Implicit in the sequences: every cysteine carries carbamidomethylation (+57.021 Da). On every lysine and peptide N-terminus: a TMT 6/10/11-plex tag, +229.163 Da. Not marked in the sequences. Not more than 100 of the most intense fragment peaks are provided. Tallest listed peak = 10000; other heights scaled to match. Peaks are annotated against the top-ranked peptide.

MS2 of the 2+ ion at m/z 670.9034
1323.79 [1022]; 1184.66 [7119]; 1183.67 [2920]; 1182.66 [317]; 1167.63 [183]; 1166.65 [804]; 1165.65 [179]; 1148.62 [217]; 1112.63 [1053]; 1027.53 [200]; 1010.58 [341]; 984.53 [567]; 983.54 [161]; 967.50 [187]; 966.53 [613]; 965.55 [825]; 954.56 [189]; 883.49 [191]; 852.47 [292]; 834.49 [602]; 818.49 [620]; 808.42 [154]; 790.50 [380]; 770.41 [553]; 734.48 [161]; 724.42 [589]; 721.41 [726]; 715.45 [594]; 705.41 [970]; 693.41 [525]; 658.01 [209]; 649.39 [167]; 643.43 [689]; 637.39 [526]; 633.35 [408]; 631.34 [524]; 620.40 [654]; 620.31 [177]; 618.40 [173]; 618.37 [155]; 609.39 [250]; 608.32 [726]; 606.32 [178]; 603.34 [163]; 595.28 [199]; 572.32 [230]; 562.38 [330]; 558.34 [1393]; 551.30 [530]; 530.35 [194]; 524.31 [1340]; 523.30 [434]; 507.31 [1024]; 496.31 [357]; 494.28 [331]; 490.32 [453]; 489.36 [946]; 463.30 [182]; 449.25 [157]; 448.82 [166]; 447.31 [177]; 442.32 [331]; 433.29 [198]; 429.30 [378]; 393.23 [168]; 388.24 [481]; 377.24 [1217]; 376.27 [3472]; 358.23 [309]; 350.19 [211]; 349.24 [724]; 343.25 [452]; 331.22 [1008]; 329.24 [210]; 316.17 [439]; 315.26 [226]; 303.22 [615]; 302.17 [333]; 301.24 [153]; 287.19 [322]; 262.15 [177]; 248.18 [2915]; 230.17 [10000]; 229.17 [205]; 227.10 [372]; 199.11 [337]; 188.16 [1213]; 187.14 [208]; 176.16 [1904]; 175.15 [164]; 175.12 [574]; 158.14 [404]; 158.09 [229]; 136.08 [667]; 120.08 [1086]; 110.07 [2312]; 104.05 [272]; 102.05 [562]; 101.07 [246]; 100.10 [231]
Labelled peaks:
m/z 104.05: imm. M
m/z 136.08: imm. Y
m/z 230.17: intact tag
m/z 303.22: a1
m/z 331.22: b1
m/z 376.27: y1
m/z 388.24: b2
m/z 507.31: y2
m/z 523.30: a3
m/z 551.30: b3
m/z 608.32: b4
m/z 620.40: y3
m/z 693.41: a5
m/z 721.41: b5
m/z 790.50: y5
m/z 834.49: b6
m/z 1010.58: y7
Sequences that fit:
* TGYGLLMK | firm, 98%
PTMs: only the fixed ones | Formula: C56[13C]8H107N11[15N]2O15S | Mass error: -1.3 ppm | Share of listed intensity explained: 31% | Cleavages seen: 7 of 7 | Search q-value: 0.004 | From protein: Uncharacterized protein (NEMVEDRAFT_v1g160405, A7RM62) | Measured neutral mass: 1339.792 Da | Residues the ladder does not order: none

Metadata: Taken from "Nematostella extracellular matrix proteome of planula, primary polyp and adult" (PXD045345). The sample under study is from Nematostella vectensis. The protein sample was treated with trypsin for digestion. For these measurements the instrument was Q Exactive.